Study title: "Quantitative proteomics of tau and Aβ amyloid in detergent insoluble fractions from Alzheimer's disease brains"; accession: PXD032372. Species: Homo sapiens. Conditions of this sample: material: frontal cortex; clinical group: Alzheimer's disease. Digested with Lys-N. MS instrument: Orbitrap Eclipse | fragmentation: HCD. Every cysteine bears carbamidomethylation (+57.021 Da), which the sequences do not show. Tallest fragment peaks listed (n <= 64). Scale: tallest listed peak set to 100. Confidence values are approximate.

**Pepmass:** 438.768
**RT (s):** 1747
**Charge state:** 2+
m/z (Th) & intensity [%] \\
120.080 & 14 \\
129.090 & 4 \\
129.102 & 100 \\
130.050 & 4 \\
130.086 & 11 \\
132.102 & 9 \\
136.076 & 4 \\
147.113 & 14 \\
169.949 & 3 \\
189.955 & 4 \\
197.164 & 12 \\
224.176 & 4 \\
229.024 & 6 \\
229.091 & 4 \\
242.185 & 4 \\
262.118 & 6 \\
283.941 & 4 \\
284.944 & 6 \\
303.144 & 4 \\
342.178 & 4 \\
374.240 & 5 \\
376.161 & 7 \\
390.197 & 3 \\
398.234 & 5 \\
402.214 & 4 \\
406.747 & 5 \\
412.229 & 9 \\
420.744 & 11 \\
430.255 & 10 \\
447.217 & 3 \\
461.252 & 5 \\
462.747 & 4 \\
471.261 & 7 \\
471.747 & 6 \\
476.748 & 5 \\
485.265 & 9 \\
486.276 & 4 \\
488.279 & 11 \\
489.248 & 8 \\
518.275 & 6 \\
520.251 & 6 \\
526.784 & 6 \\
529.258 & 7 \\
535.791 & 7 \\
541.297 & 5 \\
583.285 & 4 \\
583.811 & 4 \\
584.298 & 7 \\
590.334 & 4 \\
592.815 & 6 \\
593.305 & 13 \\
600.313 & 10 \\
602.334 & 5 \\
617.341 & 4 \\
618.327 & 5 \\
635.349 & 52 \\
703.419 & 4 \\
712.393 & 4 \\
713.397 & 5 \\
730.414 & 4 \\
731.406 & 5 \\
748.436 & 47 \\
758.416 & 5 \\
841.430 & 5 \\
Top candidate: KLFNNLK (prob. 99%)
Modified residues: none; Calculated monoisotopic mass: 875.5229 Da; Explained intensity: 59%; Cleavages seen: 6 of 6; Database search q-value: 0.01; Precursor neutral mass: 875.521 Da; Residues the ladder does not order: none
Annotated peaks:
- 129.102: y1-H2O
- 635.349: y5
- 748.436: y6
- 120.080: immonium F
- 147.113: y1
- 130.086: y1-NH3
- 488.279: y4
- 430.255: precursor-NH3^2
- 600.313: b5-NH3
- 489.248: internal LFNN
- 376.161: internal FNN
- 471.261: y4-NH3
- 374.240: y3
- 618.327: y5-NH3
- 731.406: y6-NH3
- 713.397: b6-NH3
- 617.341: b5
- 486.276: b4-NH3
- 730.414: b6
- 224.176: b2-H2O
- 342.178: internal NNL
- 242.185: b2